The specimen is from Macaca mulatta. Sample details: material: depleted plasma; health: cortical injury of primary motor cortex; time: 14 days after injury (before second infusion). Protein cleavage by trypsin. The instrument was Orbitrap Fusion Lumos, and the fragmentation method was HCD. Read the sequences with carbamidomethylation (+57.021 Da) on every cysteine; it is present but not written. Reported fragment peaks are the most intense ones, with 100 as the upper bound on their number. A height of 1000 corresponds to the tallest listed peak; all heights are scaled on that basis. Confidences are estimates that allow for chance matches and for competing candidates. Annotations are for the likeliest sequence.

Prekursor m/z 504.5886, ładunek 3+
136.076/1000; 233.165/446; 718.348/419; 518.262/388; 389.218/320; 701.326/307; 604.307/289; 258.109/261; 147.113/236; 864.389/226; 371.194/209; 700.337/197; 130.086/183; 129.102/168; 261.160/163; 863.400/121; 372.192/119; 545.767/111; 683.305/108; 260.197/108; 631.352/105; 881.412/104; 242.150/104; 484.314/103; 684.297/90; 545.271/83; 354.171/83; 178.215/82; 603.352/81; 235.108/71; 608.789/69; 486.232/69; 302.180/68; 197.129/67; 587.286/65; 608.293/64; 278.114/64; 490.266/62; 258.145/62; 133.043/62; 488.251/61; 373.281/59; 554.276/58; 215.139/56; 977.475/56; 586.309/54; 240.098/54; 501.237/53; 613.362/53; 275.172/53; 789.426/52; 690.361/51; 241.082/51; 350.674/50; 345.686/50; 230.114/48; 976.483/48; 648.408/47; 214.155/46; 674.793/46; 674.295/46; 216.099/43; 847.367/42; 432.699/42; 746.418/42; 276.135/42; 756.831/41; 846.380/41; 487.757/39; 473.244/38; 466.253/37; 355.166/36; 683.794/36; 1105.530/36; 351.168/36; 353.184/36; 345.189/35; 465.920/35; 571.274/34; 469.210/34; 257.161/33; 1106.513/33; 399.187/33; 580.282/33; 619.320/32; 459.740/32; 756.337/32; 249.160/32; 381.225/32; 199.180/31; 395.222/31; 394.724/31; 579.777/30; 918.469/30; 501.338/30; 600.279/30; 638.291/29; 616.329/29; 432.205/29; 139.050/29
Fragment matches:
147.113  y(1)
275.172  y(2)
604.307  y(5)
718.348  y(6)
881.412  y(7)
261.160  b(2)
389.218  b(3)
518.262  b(4)
631.352  b(5)
129.102  y(1)-H2O
130.086  y(1)-NH3
257.161  y(2)-H2O
258.145  y(2)-NH3
486.232  y(4)-NH3
700.337  y(6)-H2O
701.326  y(6)-NH3
350.674  y(6)-H2O++
351.168  y(6)-NH3++
863.400  y(7)-H2O
864.389  y(7)-NH3
432.205  y(7)-H2O++
432.699  y(7)-NH3++
976.483  y(8)-H2O
977.475  y(8)-NH3
372.192  b(3)-NH3
501.237  b(4)-NH3
1105.530  b(9)-H2O
1106.513  b(9)-NH3
233.165  a(2)
490.266  a(4)
603.352  a(5)
214.155  int. LQ-CO
216.099  int. NT
230.114  int. QE-CO
240.098  int. QE-H2O
242.150  int. LQ
258.109  int. QE
278.114  int. YN
353.184  int. LQE-H2O
371.194  int. LQE
136.076  immonium Y
Leading candidate: FLQEIYNTNNQK
Est. probability: 99%
PTMs: none
Formula: C67H102N18O22
Calculated monoisotopic mass: 1510.7416 Da
Precursor mass error: +1.6 ppm
Matched intensity: 68%
Backbone bonds with an ion: 8 of 11
Observed mass: 1510.744 Da
Order not fixed by the main ion series: F1-L2, T8-N10